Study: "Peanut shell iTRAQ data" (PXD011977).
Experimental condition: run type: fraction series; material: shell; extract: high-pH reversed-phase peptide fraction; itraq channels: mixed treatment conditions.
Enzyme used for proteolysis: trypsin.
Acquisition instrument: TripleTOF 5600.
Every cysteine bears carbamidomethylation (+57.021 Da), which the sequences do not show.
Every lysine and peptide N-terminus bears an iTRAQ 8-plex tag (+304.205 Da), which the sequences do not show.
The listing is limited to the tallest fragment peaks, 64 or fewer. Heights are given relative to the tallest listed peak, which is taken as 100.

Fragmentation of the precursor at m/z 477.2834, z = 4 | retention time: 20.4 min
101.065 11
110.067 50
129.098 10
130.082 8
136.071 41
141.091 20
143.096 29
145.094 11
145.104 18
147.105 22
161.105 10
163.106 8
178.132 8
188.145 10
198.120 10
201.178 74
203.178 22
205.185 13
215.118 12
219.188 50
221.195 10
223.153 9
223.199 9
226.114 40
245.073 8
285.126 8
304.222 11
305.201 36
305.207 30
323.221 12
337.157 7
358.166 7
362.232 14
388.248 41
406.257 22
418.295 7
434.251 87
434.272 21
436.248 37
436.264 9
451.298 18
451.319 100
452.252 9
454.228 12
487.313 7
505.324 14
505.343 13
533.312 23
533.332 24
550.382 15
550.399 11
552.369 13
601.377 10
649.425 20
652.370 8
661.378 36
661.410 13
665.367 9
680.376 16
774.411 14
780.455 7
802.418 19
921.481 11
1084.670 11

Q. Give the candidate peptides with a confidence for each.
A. EVQPQIDEIVK
Match probability: 98%
Alternative assignments: none

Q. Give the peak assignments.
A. 388.248 [y4-NH3 2+], 406.257 [a1], 434.251 [b1], 451.319 [y1], 454.228 [int(PQID)], 505.324 [a2], 533.312 [b2], 550.382 [y2], 661.378 [b3]

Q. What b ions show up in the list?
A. b1, b2 and b3.

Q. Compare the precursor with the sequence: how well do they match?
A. The mass error is +0.7 ppm, as the calculated m/z is 477.2831.

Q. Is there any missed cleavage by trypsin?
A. No missed cleavages.

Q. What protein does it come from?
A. Isomerase (Ahy_B06g079995, A0A444YGX7), residues 258 to 268; the same sequence is also encoded elsewhere (other genes: 1).